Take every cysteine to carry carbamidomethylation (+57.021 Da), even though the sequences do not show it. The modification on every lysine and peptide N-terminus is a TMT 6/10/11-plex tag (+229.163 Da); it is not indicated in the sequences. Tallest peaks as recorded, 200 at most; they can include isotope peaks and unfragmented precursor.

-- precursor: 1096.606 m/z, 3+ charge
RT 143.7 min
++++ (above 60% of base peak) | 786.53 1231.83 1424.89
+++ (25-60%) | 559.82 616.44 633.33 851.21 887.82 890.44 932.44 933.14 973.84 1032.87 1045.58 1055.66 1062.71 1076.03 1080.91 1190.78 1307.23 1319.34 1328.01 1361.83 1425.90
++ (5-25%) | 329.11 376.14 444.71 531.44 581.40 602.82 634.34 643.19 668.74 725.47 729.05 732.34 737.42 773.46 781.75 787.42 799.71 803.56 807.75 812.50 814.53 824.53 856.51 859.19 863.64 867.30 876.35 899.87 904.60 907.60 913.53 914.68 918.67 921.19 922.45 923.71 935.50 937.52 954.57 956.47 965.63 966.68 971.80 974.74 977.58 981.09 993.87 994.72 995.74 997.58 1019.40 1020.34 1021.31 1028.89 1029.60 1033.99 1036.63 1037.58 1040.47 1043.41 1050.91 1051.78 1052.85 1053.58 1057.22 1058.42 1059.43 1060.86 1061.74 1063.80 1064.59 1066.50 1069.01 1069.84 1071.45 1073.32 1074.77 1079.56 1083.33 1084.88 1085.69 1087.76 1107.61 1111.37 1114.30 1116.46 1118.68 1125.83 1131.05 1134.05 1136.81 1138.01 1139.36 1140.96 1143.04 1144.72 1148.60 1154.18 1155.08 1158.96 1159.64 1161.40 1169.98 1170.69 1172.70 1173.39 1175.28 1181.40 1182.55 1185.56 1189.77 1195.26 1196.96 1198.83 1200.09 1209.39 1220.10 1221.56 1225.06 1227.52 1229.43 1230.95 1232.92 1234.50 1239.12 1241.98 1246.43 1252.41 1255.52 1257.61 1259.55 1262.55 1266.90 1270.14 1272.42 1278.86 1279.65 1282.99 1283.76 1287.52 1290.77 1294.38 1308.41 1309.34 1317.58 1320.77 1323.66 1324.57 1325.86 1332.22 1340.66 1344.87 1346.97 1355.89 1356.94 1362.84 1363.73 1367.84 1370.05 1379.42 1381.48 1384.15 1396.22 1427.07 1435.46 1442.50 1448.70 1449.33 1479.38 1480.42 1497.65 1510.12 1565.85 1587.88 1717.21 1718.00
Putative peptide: VSDKVMIPQDEYPEINFVGLLIGPR, 0.99
Mods: only the fixed ones; Elemental formula: C145[13C]8H245N33[15N]2O42S; Theoretical neutral mass: 3286.8041 Da; Share of listed intensity explained: 21%; Bonds covered: 10 of 24; Protein match: Splicing factor 1 (SF1, Q15637); Taxon: Homo sapiens
Labelled peaks: 329.11 [y3 or b1], 531.44 [b3], 559.82 [b6^2+], 616.44 [b7^2+], 725.47 [y7], 786.53 [b10^2+], 824.53 [y8], 851.21 [b11^2+], 859.19 [y15^2+], 932.44 [b12^2+], 1045.58 [b14^2+], 1085.69 [y10 or y19^2+], 1118.68 [b6], 1198.83 [y11], 1231.83 [b7], 1328.01 [y12], 1379.42 [y22^2+], 1424.89 [y13], 1425.90 [y13 M+1], 1480.42 [y24^2+ or b22^2+], 1587.88 [y14]

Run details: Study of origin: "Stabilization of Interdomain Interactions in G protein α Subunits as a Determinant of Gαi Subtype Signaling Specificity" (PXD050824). The sample was obtained from Homo sapiens. Proteolysis: trypsin. Measured on Orbitrap Fusion (CID). Fragments were measured at unit resolution, so match them within 0.5 m/z.